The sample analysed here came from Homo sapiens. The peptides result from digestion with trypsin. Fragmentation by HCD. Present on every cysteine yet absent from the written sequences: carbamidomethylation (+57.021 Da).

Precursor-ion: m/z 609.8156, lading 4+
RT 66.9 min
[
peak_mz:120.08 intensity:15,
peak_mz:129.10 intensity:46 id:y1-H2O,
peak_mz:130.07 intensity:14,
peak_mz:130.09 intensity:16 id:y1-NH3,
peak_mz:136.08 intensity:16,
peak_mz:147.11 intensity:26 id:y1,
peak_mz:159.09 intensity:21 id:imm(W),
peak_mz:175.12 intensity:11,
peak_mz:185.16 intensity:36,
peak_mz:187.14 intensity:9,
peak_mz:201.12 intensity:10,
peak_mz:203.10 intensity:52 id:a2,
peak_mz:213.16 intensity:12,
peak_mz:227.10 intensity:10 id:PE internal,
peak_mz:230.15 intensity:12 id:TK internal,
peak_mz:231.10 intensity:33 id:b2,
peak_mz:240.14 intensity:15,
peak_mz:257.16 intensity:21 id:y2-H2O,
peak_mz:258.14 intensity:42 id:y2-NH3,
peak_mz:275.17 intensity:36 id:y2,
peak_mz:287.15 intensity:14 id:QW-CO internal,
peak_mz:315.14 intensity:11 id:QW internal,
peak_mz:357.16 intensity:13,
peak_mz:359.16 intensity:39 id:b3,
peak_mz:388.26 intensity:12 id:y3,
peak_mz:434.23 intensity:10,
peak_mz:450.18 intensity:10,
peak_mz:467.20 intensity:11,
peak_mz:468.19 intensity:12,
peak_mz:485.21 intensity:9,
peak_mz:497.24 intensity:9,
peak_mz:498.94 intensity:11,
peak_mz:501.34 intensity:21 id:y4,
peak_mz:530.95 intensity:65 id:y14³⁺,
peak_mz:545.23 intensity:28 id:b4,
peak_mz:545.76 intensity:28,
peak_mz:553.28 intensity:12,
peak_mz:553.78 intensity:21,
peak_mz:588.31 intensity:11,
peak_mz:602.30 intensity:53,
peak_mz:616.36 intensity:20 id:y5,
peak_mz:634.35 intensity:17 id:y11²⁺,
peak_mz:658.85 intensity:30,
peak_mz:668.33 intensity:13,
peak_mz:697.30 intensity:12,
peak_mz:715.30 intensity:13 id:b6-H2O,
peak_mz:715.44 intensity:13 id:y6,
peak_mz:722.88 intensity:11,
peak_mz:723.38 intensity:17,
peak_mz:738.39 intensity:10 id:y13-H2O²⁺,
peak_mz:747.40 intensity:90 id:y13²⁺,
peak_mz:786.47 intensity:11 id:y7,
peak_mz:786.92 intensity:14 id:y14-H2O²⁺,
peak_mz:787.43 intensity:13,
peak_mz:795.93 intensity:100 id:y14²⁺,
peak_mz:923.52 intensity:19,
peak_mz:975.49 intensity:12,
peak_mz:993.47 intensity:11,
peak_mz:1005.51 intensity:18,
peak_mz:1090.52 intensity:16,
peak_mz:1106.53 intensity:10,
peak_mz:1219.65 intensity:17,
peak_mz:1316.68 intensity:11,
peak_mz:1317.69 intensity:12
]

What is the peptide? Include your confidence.
TEQWSTLPPETKDHAVDLIQK [99%]

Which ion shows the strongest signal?
The ion y14²⁺ gives the peak at m/z 795.93; it corresponds to the last 14 residues (PPETKDHAVDLIQK), charge 2+.

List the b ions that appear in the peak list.
b2, b3 and b4.

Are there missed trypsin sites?
It contains 1, located after K12.